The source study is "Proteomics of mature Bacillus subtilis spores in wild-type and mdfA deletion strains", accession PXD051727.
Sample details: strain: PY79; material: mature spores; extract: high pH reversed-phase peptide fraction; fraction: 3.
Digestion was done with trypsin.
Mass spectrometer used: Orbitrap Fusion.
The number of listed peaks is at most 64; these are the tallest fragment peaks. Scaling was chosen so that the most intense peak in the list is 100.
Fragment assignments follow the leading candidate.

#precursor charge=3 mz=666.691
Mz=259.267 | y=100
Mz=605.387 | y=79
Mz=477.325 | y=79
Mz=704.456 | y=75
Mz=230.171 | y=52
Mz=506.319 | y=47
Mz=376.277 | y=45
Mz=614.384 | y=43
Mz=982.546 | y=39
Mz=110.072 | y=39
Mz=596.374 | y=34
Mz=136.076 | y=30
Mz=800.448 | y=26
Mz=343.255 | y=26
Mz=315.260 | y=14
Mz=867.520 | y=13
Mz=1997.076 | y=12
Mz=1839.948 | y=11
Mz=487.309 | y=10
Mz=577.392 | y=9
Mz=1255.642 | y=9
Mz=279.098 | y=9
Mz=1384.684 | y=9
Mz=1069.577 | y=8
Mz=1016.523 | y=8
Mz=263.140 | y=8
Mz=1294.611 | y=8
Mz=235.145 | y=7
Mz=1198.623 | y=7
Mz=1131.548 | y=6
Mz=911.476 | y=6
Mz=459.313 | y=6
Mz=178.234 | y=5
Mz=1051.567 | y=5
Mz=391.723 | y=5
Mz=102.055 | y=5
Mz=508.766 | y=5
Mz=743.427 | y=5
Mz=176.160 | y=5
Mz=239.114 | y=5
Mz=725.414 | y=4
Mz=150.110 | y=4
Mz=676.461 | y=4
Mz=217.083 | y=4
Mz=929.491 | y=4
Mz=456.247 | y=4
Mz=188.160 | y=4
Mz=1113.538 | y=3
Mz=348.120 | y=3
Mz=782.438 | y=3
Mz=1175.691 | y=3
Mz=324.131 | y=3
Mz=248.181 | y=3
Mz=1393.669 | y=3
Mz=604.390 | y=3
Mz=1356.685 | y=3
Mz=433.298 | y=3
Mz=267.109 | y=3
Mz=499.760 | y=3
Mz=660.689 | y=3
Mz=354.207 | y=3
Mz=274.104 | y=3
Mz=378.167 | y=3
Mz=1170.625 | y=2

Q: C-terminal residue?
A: K = lysine.

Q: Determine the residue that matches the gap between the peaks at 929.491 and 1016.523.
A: Difference 87.032, in line with serine (S) (residue mass 87.032).

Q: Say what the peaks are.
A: 102.06 imm(E), 110.07 imm(H), 136.08 imm(Y), 217.08 internal SE, 230.17 intact tag, 235.15 internal YV-CO, 239.11 internal HT, 263.14 internal YV, 267.11 internal EH, 274.10 internal SEG, 279.10 internal YD, 315.26 a1+, 324.13 internal GEH, 343.26 b1+, 376.28 y1+, 378.17 internal VYD, 391.72 y5-H2O++, 456.25 y6-H2O++, 459.31 y2-H2O+, 477.33 y2+, 499.76 y7-H2O++, 506.32 b2+, 508.77 y7++, 577.39 a3+, 596.37 y3-H2O+, 605.39 b3+, 614.38 y3+, 660.69 p-H2O+++, 676.46 a4+, 704.46 b4+, 725.41 y4-H2O+, 743.43 y4+, 782.44 y5-H2O+, 800.45 y5+, 867.52 b5+, 911.48 y6-H2O+, 929.49 y6+, 982.55 b6+, 1016.52 y7+, 1051.57 b7-H2O+, 1069.58 b7+, 1113.54 y8-H2O+, 1131.55 y8+, 1170.63 a8+, 1198.62 b8+, 1255.64 b9+, 1294.61 y9+, 1356.69 a10+, 1384.68 b10+

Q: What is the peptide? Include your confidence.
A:
1. [TMT6plex]-IYVVYDSEGEHTK[TMT6plex] - very strong, 99%

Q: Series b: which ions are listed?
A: b1, b2, b3, b4, b5, b6, b7, b8, b9 and b10.

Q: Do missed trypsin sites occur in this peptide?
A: There are none.

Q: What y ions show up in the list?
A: y1, y2, y3, y4, y5, y6, y7, y8 and y9.

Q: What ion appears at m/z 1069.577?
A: m/z 1069.577 is labelled b7+, which refers to the first 7 residues (IYVVYDS), charge 1+.